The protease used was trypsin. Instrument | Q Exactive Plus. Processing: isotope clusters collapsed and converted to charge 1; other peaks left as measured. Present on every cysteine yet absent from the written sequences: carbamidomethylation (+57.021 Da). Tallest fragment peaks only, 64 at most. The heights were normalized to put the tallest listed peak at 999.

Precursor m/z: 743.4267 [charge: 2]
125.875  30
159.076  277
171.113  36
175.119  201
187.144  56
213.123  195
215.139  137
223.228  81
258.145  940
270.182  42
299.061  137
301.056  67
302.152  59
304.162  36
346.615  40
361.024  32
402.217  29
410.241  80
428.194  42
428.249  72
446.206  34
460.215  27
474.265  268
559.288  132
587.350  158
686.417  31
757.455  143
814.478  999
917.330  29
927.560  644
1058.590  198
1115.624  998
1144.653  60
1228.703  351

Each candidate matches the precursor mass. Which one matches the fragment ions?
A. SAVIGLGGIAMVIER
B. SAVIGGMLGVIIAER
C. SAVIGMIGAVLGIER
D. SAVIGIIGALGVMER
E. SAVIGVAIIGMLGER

Candidate C, SAVIGMIGAVLGIER. Totals of matched b and y ions: 8 for A, 9 for B, 15 for C, 8 for D and 9 for E.

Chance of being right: 0.99
Assignments:
b2 159.076
int. AV 171.113
y1 175.119
b3 258.145
int. VIG 270.182
int. IGM 302.152
y2 304.162
b5-H2O 410.241
b5 428.249
y4 474.265
b6 559.288
y5 587.350
y6 686.417
y7 757.455
y8 814.478
y9 927.560
y10 1058.590
y11 1115.624
y12 1228.703